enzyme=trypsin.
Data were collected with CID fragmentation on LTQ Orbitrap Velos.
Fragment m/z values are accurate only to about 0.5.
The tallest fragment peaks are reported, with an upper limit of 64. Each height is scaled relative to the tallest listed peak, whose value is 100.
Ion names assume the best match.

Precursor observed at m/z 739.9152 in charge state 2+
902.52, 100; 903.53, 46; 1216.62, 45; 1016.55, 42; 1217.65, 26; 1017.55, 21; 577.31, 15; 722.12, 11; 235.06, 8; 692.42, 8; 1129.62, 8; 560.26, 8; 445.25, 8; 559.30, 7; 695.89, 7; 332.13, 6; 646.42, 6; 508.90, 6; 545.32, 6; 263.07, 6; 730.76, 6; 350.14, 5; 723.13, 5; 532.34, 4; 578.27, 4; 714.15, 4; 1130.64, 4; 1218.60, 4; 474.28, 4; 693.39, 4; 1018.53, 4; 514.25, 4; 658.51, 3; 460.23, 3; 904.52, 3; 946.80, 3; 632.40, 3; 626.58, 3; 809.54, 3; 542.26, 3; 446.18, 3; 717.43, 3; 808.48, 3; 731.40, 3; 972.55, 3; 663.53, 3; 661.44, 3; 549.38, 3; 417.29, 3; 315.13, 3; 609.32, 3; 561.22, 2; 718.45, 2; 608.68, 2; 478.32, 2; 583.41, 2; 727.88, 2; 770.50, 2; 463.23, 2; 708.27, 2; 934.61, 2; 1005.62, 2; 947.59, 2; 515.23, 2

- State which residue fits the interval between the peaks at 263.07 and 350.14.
  That is a gap of 87.07, so it matches serine (S) (residue mass 87.03).

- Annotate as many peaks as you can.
  474.28 [y4] | 545.32 [y5] | 692.42 [y6] | 902.52 [y8] | 1016.55 [y9] | 1129.62 [y10] | 1216.62 [y11] | 263.07 [b2] | 350.14 [b3] | 463.23 [b4] | 577.31 [b5] | 934.61 [b8] | 1005.62 [b9] | 332.13 [b3-H2O] | 445.25 [b4-H2O] | 559.30 [b5-H2O] | 560.26 [b5-NH3] | 235.06 [a2] | 446.18 [b4-H2O 13C] | 561.22 [b5-NH3 13C] | 578.27 [b5 13C] | 693.39 [y6 13C] | 903.53 [y8 13C] | 1017.55 [y9 13C] | 1130.64 [y10 13C] | 1217.65 [y11 13C]

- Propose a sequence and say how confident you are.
  YVSLNPLFAEVVK
Assignment confidence: almost certain
Alternatives: -

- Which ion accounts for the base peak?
  For m/z 902.52, the assignment is y8: the last 8 residues (PLFAEVVK), charge 1+.

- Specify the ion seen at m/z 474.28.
  That peak, m/z 474.28, is y4: the last 4 residues (EVVK), charge 1+.